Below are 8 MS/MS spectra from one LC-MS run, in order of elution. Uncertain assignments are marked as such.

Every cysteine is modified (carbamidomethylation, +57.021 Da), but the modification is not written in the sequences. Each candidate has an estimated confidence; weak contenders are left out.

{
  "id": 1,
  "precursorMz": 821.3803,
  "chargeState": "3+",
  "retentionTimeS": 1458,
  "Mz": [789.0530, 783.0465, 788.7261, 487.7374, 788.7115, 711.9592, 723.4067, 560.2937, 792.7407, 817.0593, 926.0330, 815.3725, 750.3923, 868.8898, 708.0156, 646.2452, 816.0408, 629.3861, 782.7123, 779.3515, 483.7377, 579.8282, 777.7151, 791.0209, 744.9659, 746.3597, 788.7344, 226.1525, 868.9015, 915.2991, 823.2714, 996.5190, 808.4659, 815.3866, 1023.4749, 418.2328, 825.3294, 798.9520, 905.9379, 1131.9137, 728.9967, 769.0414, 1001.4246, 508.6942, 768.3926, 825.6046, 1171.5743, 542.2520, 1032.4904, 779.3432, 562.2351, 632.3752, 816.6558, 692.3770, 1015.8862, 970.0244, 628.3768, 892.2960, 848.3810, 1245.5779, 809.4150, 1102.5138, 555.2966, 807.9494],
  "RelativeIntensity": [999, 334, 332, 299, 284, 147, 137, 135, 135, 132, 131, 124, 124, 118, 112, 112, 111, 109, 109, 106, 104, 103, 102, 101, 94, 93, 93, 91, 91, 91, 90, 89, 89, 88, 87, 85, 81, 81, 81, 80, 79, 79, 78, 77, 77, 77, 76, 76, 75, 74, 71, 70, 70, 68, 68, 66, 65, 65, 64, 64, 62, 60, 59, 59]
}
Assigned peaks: [(418.2328, "y3"), (628.3768, "y5"), (560.2937, "y9++"), (905.9379, "y15++"), (848.3810, "b8"), (1245.5779, "b12-H3PO4"), (868.8898, "b16-H3PO4++"), (788.7261, "prec-H3PO4+++"), (815.3725, "prec-H2O+++")]
Top hit: SGTT[+79.9663]PKPVINST[+79.9663]PGRT[+79.9663]PLRDK
Confidence: 0.25
Close rivals: SGTT[+79.9663]PKPVINS[+79.9663]TPGRT[+79.9663]PLRDK (confidence 0.15); S[+79.9663]GTTPKPVINST[+79.9663]PGRT[+79.9663]PLRDK (confidence 0.10); S[+79.9663]GTTPKPVINS[+79.9663]TPGRT[+79.9663]PLRDK (confidence 0.05)
The doubt is over which residue is modified.

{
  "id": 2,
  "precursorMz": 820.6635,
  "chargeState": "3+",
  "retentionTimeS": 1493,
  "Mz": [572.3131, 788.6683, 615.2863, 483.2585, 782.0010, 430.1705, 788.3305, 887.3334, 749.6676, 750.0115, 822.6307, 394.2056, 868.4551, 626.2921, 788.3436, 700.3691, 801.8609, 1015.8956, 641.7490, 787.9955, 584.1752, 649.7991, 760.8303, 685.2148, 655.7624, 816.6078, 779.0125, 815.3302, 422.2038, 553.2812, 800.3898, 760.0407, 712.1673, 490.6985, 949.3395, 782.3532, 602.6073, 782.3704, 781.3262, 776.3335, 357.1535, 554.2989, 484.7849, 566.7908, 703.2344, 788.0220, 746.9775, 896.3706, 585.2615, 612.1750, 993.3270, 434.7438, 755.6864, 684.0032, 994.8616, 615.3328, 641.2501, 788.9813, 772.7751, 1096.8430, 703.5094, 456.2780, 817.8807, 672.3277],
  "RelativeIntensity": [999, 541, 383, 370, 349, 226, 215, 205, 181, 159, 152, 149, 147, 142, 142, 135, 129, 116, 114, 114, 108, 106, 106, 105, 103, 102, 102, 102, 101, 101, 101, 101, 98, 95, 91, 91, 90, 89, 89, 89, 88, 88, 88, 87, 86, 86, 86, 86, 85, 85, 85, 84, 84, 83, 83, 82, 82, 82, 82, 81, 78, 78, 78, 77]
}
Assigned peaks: [(572.3131, "y6"), (700.3691, "y7"), (868.4551, "y9"), (483.2585, "y10++"), (615.2863, "y12++"), (1015.8956, "y19++"), (430.1705, "b3"), (626.2921, "b5"), (554.2989, "y6-H2O"), (649.7991, "y13-H3PO4++"), (782.3532, "b7-H3PO4"), (787.9955, "prec-H3PO4+++"), (394.2056, "internal-PPAQ"), (788.3305, "prec-H3PO4+++ isotope"), (788.6683, "prec-H3PO4+++ 2nd isotope")]
Top hit: EHYPVSS[+79.9663]PSS[+79.9663]PS[+79.9663]PPAQPGGVSR
Confidence: 0.45
Close rivals: EHYPVS[+79.9663]SPSS[+79.9663]PS[+79.9663]PPAQPGGVSR (confidence 0.20); EHYPVSSPS[+79.9663]S[+79.9663]PS[+79.9663]PPAQPGGVSR (confidence 0.05); EHYPVSS[+79.9663]PS[+79.9663]SPS[+79.9663]PPAQPGGVSR (confidence 0.05)
The doubt is over which residue is modified.

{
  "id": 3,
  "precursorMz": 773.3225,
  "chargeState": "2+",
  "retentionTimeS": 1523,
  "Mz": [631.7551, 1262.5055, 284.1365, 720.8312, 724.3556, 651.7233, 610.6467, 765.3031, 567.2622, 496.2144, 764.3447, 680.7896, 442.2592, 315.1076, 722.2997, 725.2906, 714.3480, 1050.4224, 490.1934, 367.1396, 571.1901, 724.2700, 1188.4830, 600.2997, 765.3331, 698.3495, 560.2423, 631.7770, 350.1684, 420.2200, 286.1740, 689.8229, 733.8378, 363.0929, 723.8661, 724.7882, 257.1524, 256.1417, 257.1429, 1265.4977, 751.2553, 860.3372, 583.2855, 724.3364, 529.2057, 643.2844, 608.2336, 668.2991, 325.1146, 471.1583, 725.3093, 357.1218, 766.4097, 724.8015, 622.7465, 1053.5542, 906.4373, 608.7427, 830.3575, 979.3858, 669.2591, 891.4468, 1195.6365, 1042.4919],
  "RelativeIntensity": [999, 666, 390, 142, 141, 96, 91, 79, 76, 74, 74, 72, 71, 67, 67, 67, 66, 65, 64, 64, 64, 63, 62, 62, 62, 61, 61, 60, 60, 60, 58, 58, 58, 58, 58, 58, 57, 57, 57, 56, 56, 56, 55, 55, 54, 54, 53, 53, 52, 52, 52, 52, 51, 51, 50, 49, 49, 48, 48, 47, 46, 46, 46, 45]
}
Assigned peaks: [(420.2200, "y4"), (979.3858, "y9"), (490.1934, "y9++"), (1050.4224, "y10"), (1262.5055, "y12"), (631.7551, "y12++"), (724.8015, "y13++"), (284.1365, "b2"), (496.2144, "b4"), (567.2622, "b5"), (668.2991, "b6"), (860.3372, "y8-H2O"), (622.7465, "y12-H2O++"), (256.1417, "a2"), (724.3364, "prec-H3PO4++"), (725.3093, "y13++ isotope")]
Top hit: PWPDATY[+79.9663]GTGSASR
Confidence: 0.65

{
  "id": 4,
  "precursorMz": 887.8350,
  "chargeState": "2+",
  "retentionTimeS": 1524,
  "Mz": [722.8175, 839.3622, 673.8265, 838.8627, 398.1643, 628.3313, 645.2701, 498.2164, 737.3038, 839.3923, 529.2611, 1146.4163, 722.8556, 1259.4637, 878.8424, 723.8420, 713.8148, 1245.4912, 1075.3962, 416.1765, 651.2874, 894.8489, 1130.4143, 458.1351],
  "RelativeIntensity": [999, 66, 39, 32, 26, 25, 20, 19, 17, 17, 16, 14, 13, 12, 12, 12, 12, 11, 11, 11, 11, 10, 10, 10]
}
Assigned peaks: no assignments
Top hit: AMDS[+79.9663]DWFAENYMGR via the M+2 peak
Confidence: 0.20
Close rivals: AMDSDWFAENY[+79.9663]MGR via the M+2 peak (confidence 0.20)
The doubt is over which residue is modified.

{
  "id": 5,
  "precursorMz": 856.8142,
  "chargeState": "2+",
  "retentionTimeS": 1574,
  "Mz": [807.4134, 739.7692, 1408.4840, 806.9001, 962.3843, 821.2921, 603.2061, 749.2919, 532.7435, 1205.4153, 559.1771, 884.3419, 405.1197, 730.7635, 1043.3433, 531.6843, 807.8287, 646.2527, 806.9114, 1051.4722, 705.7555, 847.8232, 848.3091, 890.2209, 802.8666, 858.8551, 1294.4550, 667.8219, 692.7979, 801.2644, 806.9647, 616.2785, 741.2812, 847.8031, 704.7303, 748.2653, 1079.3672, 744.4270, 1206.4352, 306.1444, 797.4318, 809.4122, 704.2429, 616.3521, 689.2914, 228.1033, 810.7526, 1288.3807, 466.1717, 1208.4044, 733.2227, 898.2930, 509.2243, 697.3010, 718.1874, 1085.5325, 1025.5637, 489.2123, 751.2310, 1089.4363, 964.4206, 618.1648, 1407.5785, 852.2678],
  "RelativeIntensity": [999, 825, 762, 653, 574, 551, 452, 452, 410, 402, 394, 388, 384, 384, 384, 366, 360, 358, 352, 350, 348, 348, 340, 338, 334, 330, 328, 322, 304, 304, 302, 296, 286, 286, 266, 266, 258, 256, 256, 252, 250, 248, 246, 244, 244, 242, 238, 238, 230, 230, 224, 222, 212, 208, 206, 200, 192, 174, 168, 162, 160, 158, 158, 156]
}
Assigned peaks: [(962.3843, "y8"), (1205.4153, "y9"), (603.2061, "y9++"), (704.2429, "y11++"), (739.7692, "y12++"), (821.2921, "y13++"), (306.1444, "b3"), (751.2310, "b6"), (489.2123, "y5-H2O"), (730.7635, "y12-H2O++"), (733.2227, "b6-H2O"), (807.8287, "prec-H3PO4++"), (847.8031, "prec-H2O++"), (848.3091, "prec-NH3++")]
Top hit: AYADSY[+79.9663]YYEDGGMK
Confidence: 0.40

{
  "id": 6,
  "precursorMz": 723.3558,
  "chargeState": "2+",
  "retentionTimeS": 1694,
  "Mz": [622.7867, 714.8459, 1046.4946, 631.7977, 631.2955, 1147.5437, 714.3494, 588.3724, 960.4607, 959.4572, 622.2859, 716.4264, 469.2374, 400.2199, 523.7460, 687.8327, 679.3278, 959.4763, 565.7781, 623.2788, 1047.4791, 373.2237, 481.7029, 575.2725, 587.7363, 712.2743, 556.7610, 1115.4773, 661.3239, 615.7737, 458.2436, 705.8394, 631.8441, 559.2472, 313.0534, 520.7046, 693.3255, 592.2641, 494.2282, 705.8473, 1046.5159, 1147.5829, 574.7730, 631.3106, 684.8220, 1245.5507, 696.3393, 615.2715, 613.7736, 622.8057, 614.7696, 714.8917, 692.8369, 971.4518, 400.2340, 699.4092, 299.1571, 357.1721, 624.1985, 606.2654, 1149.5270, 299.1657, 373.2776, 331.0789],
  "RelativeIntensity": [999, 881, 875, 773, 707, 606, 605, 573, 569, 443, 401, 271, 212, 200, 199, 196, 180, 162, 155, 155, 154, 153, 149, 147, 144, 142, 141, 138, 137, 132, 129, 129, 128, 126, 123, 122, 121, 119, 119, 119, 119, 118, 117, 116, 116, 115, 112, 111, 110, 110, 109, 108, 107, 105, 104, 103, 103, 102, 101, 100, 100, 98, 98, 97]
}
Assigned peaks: [(373.2776, "y3"), (588.3724, "y5"), (716.4264, "y6"), (959.4572, "y7"), (1046.4946, "y8"), (523.7460, "y8++"), (1147.5437, "y9"), (631.2955, "y10++"), (687.8327, "y11++"), (299.1657, "b3"), (400.2199, "b4"), (699.4092, "y6-NH3"), (622.2859, "y10-H2O++"), (622.7867, "y10-NH3++"), (679.3278, "y11-NH3++"), (469.2374, "b5-H2O"), (712.2743, "b6-H2O"), (714.3494, "prec-H2O++"), (714.8459, "prec-NH3++"), (631.7977, "y10++ isotope")]
Top hit: ALNTSY[+79.9663]QSQLIK
Confidence: 0.99
Residues whose order the peaks leave open: S8-Q9, L10-K12

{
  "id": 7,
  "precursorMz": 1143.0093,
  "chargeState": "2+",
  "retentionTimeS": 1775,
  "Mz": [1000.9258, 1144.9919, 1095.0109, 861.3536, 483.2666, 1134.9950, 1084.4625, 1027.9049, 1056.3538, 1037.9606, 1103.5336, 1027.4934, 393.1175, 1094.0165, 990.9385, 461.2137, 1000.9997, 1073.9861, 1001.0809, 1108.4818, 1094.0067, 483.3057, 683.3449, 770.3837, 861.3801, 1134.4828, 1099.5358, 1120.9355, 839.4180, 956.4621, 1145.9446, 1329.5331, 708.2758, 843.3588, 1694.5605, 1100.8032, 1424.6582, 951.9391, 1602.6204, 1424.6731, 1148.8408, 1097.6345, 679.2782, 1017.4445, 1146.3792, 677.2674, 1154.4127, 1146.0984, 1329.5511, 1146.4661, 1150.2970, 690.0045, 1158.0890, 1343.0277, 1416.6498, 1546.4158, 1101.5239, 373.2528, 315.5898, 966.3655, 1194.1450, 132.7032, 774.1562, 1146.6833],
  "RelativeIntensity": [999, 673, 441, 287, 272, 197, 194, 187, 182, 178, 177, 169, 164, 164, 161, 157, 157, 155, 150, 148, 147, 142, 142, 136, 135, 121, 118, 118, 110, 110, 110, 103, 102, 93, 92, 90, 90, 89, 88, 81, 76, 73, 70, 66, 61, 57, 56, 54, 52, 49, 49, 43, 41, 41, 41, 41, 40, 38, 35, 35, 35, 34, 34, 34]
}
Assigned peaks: [(483.2666, "y5"), (683.3449, "y7"), (770.3837, "y8"), (956.4621, "y9"), (1027.4934, "y10"), (1424.6582, "y15"), (1000.9258, "y21++"), (677.2674, "b8"), (861.3536, "b10"), (1329.5511, "b16"), (951.9391, "y21-H3PO4++"), (1094.0165, "prec-H3PO4++"), (1134.4828, "prec-NH3++"), (393.1175, "internal-PGAS[+79.9663]")]
Top hit: AAAAPGAS[+79.9663]PSPGGDAAWSEAGPGPR
Confidence: 0.85
Close rivals: AAAAPGASPS[+79.9663]PGGDAAWSEAGPGPR (confidence 0.05)
The doubt is over which residue is modified.
Residues whose order the peaks leave open: P5-S8, P9-S10, P11-A15, E19-A20, G21-R25

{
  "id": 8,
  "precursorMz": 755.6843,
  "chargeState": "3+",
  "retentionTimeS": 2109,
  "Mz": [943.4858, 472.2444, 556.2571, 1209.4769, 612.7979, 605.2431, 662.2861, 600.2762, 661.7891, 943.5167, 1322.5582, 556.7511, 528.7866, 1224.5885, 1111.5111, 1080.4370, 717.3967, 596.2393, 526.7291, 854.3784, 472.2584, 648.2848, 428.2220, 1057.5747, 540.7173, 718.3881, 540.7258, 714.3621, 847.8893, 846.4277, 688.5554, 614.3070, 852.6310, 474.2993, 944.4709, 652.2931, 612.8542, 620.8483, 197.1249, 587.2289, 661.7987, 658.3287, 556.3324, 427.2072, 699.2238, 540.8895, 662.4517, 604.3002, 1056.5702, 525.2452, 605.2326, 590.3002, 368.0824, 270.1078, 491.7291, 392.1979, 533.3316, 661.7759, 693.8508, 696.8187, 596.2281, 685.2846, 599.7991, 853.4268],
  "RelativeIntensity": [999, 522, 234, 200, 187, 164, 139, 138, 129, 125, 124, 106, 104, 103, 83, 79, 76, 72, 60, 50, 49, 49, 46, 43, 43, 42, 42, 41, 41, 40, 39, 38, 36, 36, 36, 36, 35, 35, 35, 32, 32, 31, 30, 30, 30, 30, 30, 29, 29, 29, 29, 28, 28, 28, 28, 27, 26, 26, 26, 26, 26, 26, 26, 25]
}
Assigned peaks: no assignments
Top hit: unidentified

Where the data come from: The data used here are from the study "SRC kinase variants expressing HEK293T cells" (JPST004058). Organism of origin: Homo sapiens. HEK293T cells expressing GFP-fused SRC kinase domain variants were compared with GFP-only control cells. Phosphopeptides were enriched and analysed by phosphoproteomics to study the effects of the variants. Experimental condition: strain: HEK293T; material: cell lysate; extract: TiO2 phosphopeptide enrichment. The proteins underwent trypsin digestion.